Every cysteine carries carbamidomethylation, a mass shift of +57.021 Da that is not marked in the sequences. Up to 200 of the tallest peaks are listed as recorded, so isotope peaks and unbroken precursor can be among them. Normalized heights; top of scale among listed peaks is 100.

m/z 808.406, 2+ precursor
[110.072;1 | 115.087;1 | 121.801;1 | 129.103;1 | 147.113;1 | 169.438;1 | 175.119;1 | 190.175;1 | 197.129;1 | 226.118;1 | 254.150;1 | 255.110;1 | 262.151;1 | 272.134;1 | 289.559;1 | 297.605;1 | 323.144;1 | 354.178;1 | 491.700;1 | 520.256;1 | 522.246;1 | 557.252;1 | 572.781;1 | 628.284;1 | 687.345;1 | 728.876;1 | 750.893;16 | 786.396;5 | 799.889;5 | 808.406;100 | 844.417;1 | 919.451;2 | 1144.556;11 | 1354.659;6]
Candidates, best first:
#1 DRVTPQGLTEQESR - 0.90
Modified residues: none
Chemical formula: C65H110N22O26
Matched intensity: 93%
Bond coverage: 6 of 13
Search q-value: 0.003
Protein: Putative transmembrane protein (BN1205_044900, B9PU35)
Residues the ladder does not order: V3-T4, P5-Q6, G7-E12
Matched peaks: 175.12 -> y1; 226.12 -> int. PQ; 255.11 -> b2-NH3; 262.15 -> y2; 272.13 -> b2; 354.18 -> b3-NH3; 572.78 -> y10^2; 750.89 -> y13^2; 799.89 -> p-NH3^2; 808.41 -> p^2; 844.42 -> y7-H2O; 919.45 -> y8; 1144.56 -> y10; 1354.66 -> b12

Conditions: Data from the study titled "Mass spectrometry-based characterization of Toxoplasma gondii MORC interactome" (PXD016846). Organisms in this study: Toxoplasma gondii RH and Toxoplasma gondii PRU. The proteins underwent trypsin digestion.